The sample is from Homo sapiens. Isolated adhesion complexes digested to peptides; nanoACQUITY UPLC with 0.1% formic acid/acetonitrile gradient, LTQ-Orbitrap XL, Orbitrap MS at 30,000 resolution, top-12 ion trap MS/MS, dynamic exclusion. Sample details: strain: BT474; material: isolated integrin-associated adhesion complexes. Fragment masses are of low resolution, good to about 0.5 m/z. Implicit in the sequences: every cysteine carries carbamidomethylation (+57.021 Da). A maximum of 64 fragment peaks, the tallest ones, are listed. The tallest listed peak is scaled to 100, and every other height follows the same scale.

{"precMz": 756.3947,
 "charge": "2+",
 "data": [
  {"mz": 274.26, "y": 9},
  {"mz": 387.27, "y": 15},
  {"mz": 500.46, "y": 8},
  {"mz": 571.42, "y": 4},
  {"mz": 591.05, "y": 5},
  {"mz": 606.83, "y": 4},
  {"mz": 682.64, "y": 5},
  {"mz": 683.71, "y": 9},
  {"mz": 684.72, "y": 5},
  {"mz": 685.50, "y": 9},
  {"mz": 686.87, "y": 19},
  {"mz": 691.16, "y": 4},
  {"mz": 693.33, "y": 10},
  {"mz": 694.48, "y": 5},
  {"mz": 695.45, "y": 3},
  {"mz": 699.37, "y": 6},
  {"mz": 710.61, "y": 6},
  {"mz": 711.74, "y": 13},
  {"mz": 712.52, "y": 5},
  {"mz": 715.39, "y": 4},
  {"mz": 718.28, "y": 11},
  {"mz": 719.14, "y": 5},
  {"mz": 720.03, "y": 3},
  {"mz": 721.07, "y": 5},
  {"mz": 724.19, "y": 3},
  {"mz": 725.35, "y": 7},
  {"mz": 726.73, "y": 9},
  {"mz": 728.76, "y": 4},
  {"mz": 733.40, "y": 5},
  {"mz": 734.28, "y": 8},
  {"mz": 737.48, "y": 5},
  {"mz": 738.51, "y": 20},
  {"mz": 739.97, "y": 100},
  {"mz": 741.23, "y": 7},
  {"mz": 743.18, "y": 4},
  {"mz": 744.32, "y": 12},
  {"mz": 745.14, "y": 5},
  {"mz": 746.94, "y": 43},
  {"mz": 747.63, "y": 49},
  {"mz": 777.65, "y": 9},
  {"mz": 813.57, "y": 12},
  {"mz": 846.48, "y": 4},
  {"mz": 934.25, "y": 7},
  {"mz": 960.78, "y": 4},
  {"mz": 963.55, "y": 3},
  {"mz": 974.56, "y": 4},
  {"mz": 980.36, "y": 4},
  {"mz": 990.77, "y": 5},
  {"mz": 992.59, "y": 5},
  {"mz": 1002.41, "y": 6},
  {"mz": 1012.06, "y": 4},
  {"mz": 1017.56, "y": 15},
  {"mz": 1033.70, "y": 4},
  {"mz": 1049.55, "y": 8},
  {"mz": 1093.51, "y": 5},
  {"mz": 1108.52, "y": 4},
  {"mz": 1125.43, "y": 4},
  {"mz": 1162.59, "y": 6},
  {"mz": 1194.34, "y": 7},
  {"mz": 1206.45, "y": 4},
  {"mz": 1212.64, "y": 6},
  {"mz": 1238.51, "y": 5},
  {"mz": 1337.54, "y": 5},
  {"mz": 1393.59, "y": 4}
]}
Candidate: unknown
Neutral mass: 1510.775 Da